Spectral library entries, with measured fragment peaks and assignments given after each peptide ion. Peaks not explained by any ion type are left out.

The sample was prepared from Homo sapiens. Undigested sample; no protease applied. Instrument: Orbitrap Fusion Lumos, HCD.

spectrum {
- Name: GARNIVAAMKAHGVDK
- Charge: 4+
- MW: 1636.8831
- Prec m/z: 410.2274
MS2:
956.500/4 [y9]
885.461/16 [y8]
754.420/31 [y7]
736.408/4 [b8-NH3]
626.325/43 [y6]
611.364/11 [b6]
608.315/11 [y6-H2O]
563.805/4 [y11++]
555.288/22 [y5]
514.269/48 [y10++]
512.294/100 [b5]
505.264/4 [y10-H2O++]
498.277/5 [b10-NH3++]
484.298/56 [a5]
478.752/24 [y9++]
443.233/23 [y8++]
418.229/23 [y4]
399.209/63 [b4]
382.184/5 [b4-NH3]
377.714/13 [y7++]
371.214/7 [a4]
365.193/7 [int. AHGV]
285.166/8 [b3]
266.124/5 [int. AHG]
262.139/21 [y2]
260.142/8 [int. MK]
256.650/7 [b5++]
209.103/5 [int. AH]
147.113/16 [y1]
143.081/6 [int. AA]
130.086/12 [y1-NH3]
129.102/71 [y1-H2O]
115.087/13 [int. AA-CO]
110.071/11 [H immonium]
}
Match confidence: near certain, 99%

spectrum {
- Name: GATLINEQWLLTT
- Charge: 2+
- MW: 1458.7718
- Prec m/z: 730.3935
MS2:
1126.595/26 [b10]
1109.557/14 [b10-NH3]
1013.504/33 [b9]
995.491/26 [b9-H2O]
827.424/8 [b8]
682.341/8 [b7-NH3]
558.231/37 [int. NEQW]
456.281/23 [b5]
438.271/13 [b5-H2O]
372.149/24 [int. NEQ]
343.197/47 [b4]
325.187/54 [b4-H2O]
315.202/15 [a4]
230.113/43 [b3]
221.113/100 [y2]
212.102/34 [b3-H2O]
203.102/50 [y2-H2O]
159.091/23 [W immonium]
120.065/18 [y1]
}
Match confidence: near certain, 99%

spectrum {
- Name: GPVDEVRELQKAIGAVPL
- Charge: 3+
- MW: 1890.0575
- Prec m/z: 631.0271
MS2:
1322.712/3 [b12]
1251.668/4 [b11]
1123.574/21 [b10]
995.515/9 [b9]
831.962/9 [b16++]
822.956/4 [b16-H2O++]
782.930/6 [b15++ isotope]
782.428/6 [b15++]
753.387/3 [b7]
746.912/2 [b14++]
718.400/4 [b13++]
661.856/6 [b12++]
652.852/4 [b12-H2O++]
441.282/3 [int. LQKA]
369.176/2 [b4]
229.154/100 [y2]
155.081/5 [b2]
127.087/4 [a2]
}
Match confidence: near certain, 99%

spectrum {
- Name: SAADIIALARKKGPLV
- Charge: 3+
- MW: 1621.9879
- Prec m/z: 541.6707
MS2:
1165.777/1 [y11]
1052.694/5 [y10]
981.656/3 [y9]
868.573/3 [y8]
797.534/1 [y7]
768.486/8 [y15++]
732.967/100 [y14++]
723.962/3 [y14-H2O++]
697.448/42 [y13++]
688.941/2 [y13-NH3++]
639.935/21 [y12++]
583.393/25 [y11++]
526.851/11 [y10++]
513.340/2 [y5]
491.332/2 [y9++]
458.224/1 [b5]
430.231/1 [a5]
413.239/2 [int. ADII]
385.244/4 [y4]
371.191/1 [int. AADI]
345.140/5 [b4]
328.223/2 [y3]
300.155/3 [int. ADI]
268.165/2 [int. GPL]
258.109/2 [int. AAD]
230.113/5 [b3]
229.118/1 [int. DI]
201.123/2 [int. DI-CO]
187.071/1 [int. AD]
159.076/29 [b2]
155.082/1 [int. GP]
143.082/1 [int. AA]
131.081/43 [a2]
115.087/2 [int. AA-CO]
}
Match confidence: near certain, 99%

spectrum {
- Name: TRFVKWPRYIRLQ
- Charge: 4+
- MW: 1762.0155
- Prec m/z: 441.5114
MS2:
692.411/7 [y5]
632.388/27 [b5]
630.373/38 [y9++]
566.324/82 [y8++]
558.316/7 [y8-NH3++ isotope]
557.812/6 [y8-NH3++]
504.292/26 [b4]
476.297/27 [a4]
473.285/100 [y7++]
464.772/13 [y7-NH3++]
437.505/5 [parent-NH3++++ isotope]
437.254/6 [parent-NH3++++]
409.736/9 [b6++]
405.224/25 [b3]
377.229/6 [a3]
258.156/14 [b2]
241.129/13 [b2-NH3]
159.092/56 [W immonium]
136.076/5 [Y immonium]
120.081/91 [F immonium]
}
Match confidence: near certain, 99%

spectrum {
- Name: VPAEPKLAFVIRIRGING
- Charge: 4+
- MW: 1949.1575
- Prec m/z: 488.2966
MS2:
877.526/23 [y16++]
842.008/19 [y15++]
833.499/2 [y15-NH3++]
777.485/83 [y14++]
768.974/4 [y14-NH3++]
728.959/12 [y13++]
664.912/37 [y12++]
617.703/100 [y17+++]
608.370/32 [y11++]
585.352/15 [y16+++]
572.851/16 [y10++]
523.287/2 [int. PAEPK]
518.659/32 [y14+++]
499.317/2 [y9++]
463.780/35 [y17++++ isotope]
463.529/43 [y17++++]
298.139/25 [int. PAE]
242.186/2 [int. KL]
226.155/11 [int. PK]
201.087/3 [int. AE]
197.128/3 [b2]
173.092/3 [int. AE-CO]
169.133/4 [a2]
169.097/20 [int. PA]
141.102/11 [int. PA-CO]
120.081/11 [F immonium]
}
Match confidence: near certain, 99%